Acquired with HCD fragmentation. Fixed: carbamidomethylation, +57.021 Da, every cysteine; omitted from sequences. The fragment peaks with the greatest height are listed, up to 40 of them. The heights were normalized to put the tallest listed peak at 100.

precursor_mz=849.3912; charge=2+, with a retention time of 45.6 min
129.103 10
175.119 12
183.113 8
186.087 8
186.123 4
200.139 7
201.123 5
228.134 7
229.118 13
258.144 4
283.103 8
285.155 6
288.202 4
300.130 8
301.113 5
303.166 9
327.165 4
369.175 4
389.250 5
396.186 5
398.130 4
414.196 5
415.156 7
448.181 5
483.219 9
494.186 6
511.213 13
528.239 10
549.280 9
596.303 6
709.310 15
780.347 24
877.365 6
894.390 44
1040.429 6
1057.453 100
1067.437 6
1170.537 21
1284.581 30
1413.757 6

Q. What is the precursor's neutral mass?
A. Take the m/z, subtract 1.00728, multiply what remains by 2, and you get 1696.768 Da.

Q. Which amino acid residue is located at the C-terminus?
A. R, arginine.

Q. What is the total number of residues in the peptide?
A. 14 amino acid residues.

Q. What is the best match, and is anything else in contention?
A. LDGQNIYNACCTLR [almost certain]

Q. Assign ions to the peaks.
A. 175.119 y1, 186.087 internal GQ, 200.139 internal NI-CO, 201.123 a2, 228.134 internal NI, 229.118 b2, 258.144 a3, 288.202 y2, 300.130 internal GQN, 301.113 internal DGQ, 389.250 y3, 396.186 b4-H2O, 414.196 b4, 415.156 internal DGQN, 511.213 b5-NH3, 528.239 b5, 549.280 y4, 709.310 y5, 780.347 y6, 877.365 y7-NH3, 894.390 y7, 1040.429 y8-NH3, 1057.453 y8, 1170.537 y9, 1284.581 y10

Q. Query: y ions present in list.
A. y1, y2, y3, y4, y5, y6, y7, y8, y9 and y10.